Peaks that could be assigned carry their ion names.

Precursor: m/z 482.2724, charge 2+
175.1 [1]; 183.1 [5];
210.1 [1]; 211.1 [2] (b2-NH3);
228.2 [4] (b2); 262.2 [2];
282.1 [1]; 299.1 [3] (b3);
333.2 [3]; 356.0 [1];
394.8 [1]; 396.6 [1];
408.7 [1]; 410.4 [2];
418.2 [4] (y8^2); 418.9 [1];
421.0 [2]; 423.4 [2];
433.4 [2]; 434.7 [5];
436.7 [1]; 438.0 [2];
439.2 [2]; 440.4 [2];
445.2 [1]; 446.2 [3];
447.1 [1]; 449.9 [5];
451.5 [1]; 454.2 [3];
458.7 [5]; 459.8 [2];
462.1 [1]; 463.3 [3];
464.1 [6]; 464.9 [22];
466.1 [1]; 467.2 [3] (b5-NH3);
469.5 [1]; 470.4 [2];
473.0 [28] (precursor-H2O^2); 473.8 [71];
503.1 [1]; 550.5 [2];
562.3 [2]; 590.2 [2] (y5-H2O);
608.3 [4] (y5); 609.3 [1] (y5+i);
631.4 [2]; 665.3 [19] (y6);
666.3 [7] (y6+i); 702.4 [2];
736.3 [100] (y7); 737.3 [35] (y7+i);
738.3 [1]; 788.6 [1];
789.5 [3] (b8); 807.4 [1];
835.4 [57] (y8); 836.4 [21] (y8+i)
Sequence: KVAGQFASR
Conf.: 99%
Theoretical neutral mass: 962.5298 Da
Error: +0.5 ppm
Share of listed intensity explained: 62%
Bonds covered: 5 of 8
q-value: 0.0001
Measured neutral mass: 962.530 Da
Stretches of unproven order: Q5-S8

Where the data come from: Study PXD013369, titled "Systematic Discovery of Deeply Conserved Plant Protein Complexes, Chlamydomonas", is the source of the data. Organism(s): Chlamydomonas reinhardtii. Recorded for this sample: run type: fraction series; material: whole cells; fraction: 50. The peptides come from proteins digested with trypsin. Fragmentation: CID. Fragments were measured at unit resolution, so match them within 0.5 m/z.